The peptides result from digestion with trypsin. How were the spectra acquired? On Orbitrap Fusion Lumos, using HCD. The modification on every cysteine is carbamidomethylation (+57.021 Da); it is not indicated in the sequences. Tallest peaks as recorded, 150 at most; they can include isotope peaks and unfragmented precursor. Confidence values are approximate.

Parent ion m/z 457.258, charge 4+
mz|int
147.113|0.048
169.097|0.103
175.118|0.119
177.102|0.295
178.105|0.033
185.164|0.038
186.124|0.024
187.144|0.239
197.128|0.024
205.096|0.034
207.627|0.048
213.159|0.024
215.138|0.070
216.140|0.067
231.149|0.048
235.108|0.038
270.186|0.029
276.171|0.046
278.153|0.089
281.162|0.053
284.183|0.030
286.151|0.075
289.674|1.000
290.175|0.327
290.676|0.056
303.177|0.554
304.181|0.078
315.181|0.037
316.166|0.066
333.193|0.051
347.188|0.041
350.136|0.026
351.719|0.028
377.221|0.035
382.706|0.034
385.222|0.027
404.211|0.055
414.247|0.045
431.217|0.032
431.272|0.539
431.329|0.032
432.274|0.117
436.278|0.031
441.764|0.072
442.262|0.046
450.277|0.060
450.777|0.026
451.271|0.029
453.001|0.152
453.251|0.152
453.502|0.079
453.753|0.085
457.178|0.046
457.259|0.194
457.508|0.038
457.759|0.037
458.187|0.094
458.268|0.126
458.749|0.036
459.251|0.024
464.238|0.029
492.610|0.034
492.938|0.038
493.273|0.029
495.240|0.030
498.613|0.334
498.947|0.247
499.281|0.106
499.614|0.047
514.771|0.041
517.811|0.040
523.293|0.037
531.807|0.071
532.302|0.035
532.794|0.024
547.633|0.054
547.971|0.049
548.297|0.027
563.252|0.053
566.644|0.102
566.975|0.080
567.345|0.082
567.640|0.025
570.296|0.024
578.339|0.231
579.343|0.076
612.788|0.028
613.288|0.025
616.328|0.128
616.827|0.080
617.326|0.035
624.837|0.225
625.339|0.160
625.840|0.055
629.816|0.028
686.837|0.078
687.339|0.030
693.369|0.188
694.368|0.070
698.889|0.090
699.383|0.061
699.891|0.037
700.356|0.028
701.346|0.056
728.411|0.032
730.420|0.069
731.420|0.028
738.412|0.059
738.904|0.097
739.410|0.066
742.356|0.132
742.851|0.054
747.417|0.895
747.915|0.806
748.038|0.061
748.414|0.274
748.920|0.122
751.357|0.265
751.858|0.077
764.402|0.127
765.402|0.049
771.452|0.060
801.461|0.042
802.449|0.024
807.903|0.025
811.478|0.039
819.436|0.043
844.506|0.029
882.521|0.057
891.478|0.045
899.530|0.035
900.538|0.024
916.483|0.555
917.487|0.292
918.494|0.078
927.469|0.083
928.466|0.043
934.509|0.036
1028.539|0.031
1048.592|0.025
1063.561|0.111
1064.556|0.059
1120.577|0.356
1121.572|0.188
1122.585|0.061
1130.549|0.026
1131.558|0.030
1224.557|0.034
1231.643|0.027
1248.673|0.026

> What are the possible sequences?
KGFPSRILYADFKQR
Probability: 0.99

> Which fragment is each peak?
169.097 is b2-NH3+, 175.118 is y1+, 177.102 is int. GF-CO, 178.105 is int. GF-CO isotope, 186.124 is b2+, 205.096 is int. GF, 207.627 is y3-NH3++, 235.108 is int. YA, 276.171 is int. FK, 281.162 is y4-NH3++, 286.151 is y2-NH3+, 289.674 is y4++, 290.175 is y4++ isotope, 290.676 is y4++ 2nd isotope, 303.177 is y2+, 304.181 is y2+ isotope, 315.181 is b3-H2O+, 316.166 is b3-NH3+, 333.193 is b3+, 347.188 is y5++, 350.136 is int. YAD, 382.706 is y6++, 385.222 is y9+++, 414.247 is y3-NH3+, 431.272 is y3+, 432.274 is y3+ isotope, 441.764 is b8-NH3++, 442.262 is b8-NH3++ isotope, 450.277 is b8++, 450.777 is b8++ isotope, 453.001 is precursor-NH3++++, 453.251 is precursor-NH3++++ isotope, 453.502 is precursor-NH3++++ 2nd isotope, 453.753 is precursor-NH3++++ 3rd isotope, 457.259 is precursor++++, 457.508 is precursor++++ isotope, 457.759 is precursor++++ 2nd isotope, 464.238 is y7++, 498.613 is y12+++, 498.947 is y12+++ isotope, 499.281 is y12+++ 2nd isotope, 499.614 is y12+++ 3rd isotope, 523.293 is b9-NH3++, 531.807 is b9++, 547.633 is y13+++, 547.971 is y13+++ isotope, 566.644 is y14+++, 566.975 is y14+++ isotope, 578.339 is y4+, 579.343 is y4+ isotope, 616.328 is b11-NH3++, 616.827 is b11-NH3++ isotope, 617.326 is b11-NH3++ 2nd isotope, 624.837 is b11++, 625.339 is b11++ isotope, 625.840 is b11++ 2nd isotope, 693.369 is y5+, 694.368 is y5+ isotope, 698.889 is y11++, 730.420 is int. PSRILY, 731.420 is int. PSRILY isotope, 738.412 is y12-H2O++, 738.904 is y12-NH3++, 739.410 is y12-NH3++ isotope, 747.417 is y12++, 747.915 is y12++ isotope, 748.414 is y12++ 2nd isotope, 748.920 is y12++ 3rd isotope, 764.402 is y6+, 765.402 is y6+ isotope, 882.521 is b8-NH3+, 927.469 is y7+, 928.466 is y7+ isotope, 1231.643 is b11-NH3+, 1248.673 is b11+
Apparently also in the isolation window: ITIENTEHYTHLVMK (4+), giving 147.113 is y1+, 215.138 is b2+, 278.153 is y2+, 377.221 is y3+, 728.411 is y6+, 891.478 is y7+, 1028.539 is y8+